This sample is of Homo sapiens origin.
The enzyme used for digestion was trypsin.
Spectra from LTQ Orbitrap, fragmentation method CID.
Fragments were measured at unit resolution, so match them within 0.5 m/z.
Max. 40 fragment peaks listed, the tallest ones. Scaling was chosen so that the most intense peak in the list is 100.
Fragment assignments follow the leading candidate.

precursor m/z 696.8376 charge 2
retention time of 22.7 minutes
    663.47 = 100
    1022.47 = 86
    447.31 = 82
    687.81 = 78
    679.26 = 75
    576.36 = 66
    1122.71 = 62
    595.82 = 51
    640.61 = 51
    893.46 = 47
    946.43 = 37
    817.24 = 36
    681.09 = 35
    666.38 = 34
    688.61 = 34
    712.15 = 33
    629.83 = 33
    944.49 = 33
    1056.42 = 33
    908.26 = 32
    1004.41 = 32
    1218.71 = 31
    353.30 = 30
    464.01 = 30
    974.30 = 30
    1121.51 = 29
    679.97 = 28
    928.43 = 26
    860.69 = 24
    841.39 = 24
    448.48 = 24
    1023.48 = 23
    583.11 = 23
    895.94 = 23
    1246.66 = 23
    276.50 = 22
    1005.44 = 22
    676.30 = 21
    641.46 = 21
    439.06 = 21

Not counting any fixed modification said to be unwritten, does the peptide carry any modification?
Nope.

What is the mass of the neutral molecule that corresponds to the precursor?
1391.661 Da, calculated as (m/z − 1.00728) × 2.

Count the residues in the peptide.
A total of 13 residues.

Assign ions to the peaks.
447.31 -> y4; 576.36 -> y5 +E; 663.47 -> y6 +S; 893.46 -> y8 +TE; 1022.47 -> y9 +E; 1121.51 -> y10 +V; 640.61 -> y12++ +AS; 946.43 -> b9; 1218.71 -> b12 +GSQ; 353.30 -> b4-H2O; 928.43 -> b9-H2O; 687.81 -> prec-H2O++; 448.48 -> y4 isotope; 1023.48 -> y9 isotope

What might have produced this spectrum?
IASVETESEGSQR (confidence 99%)

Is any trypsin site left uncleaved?
No missed cleavages.

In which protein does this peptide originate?
Isoform 3 of Formin-1 (FMN1, Q68DA7-3), residues 97 to 109.

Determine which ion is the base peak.
mz=663.47; ion=y6; description=the last 6 residues (SEGSQR), charge 1+

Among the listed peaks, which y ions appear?
y4, y5, y6, y8, y9, y10 and y12.